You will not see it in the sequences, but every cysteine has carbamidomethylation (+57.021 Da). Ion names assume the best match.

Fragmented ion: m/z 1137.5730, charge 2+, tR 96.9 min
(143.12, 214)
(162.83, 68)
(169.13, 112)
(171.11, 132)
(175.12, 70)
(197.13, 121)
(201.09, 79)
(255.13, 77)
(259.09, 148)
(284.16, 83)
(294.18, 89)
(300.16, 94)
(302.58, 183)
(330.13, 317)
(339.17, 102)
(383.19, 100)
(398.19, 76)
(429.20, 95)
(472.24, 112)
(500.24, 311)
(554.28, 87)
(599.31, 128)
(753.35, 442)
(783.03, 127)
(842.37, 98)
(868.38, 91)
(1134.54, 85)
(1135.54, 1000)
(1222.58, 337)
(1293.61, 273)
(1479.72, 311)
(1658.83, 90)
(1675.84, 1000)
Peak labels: 143.12 -> a2; 169.13 -> internal VP-CO; 171.11 -> b2; 197.13 -> internal VP; 201.09 -> internal EA; 259.09 -> internal EE; 284.16 -> internal PVS; 294.18 -> y2; 300.16 -> b3; 330.13 -> internal EEA; 383.19 -> internal PGLD; 429.20 -> b4; 472.24 -> a5; 500.24 -> b5; 599.31 -> b6; 753.35 -> y6; 868.38 -> y7; 1135.54 -> y10; 1222.58 -> y11; 1293.61 -> y12; 1479.72 -> y14; 1675.84 -> y16
Call: GLEEAVPVSVASPGLDGSWEFK [secure, 99%]
Molecular formula: C103H156N24O34 | Monoisotopic mass: 2273.1216 Da | Precursor error: +4.3 ppm | Intensity explained: 84% | Backbone bonds with an ion: 12 of 21 | Protein match: Uncharacterized protein yqjG (KK1_006799, A0A151U4C6) | Protein positions: 100-121 | Organism: Cajanus cajan | Neutral mass: 2273.131 Da

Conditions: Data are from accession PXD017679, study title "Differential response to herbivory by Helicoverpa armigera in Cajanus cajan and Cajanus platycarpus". The sample under study is from Cajanus cajan. Recorded for this sample: material: leaf. The digest was prepared with trypsin. What were the spectra measured on? Q Exactive HF.